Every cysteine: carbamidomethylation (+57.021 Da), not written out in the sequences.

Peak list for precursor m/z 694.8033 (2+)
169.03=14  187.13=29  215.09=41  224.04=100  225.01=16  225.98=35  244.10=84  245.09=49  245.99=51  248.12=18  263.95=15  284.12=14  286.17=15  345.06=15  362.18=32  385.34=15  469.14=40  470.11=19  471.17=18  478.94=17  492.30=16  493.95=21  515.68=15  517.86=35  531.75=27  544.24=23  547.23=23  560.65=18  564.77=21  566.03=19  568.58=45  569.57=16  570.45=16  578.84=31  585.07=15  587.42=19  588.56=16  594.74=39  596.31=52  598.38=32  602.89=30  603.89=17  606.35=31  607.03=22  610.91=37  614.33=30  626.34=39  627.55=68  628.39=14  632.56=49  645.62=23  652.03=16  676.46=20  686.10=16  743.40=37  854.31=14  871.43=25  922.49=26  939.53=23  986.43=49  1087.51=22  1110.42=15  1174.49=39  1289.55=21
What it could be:
1) VDSTDQM[+15.9949]SFNTK	secure, 99%
Mass error: -0.4 ppm | Matched intensity: 25% | Bond coverage: 9 of 11 | Precursor neutral mass: 1387.592 Da | Order not fixed by the main ion series: S8-F9, T11-K12
Labelled peaks:
169.03=14[?]  187.13=29[a2]  215.09=41[b2]  224.04=100[?]  225.01=16[?]  225.98=35[?]  244.10=84[?]  245.09=49[?]  245.99=51[?]  248.12=18[y2]  263.95=15[?]  284.12=14[b3-H2O]  286.17=15[?]  345.06=15[?]  362.18=32[y3]  385.34=15[?]  469.14=40[?]  470.11=19[?]  471.17=18[?]  478.94=17[?]  492.30=16[y4-NH3]  493.95=21[y8++]  515.68=15[?]  517.86=35[?]  531.75=27[?]  544.24=23[y9++]  547.23=23[?]  560.65=18[?]  564.77=21[?]  566.03=19[?]  568.58=45[?]  569.57=16[?]  570.45=16[?]  578.84=31[?]  585.07=15[?]  587.42=19[?]  588.56=16[?]  594.74=39[?]  596.31=52[y5]  598.38=32[?]  602.89=30[?]  603.89=17[?]  606.35=31[?]  607.03=22[?]  610.91=37[?]  614.33=30[?]  626.34=39[?]  627.55=68[?]  628.39=14[?]  632.56=49[?]  645.62=23[?]  652.03=16[?]  676.46=20[?]  686.10=16[parent-H2O++]  743.40=37[y6]  854.31=14[?]  871.43=25[y7]  922.49=26[?]  939.53=23[?]  986.43=49[y8]  1087.51=22[y9]  1110.42=15[?]  1174.49=39[y10]  1289.55=21[y11]

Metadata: The protein sample was treated with trypsin for digestion. Spectra from Orbitrap Fusion, fragmentation method HCD. Fragment m/z values are accurate only to about 0.5.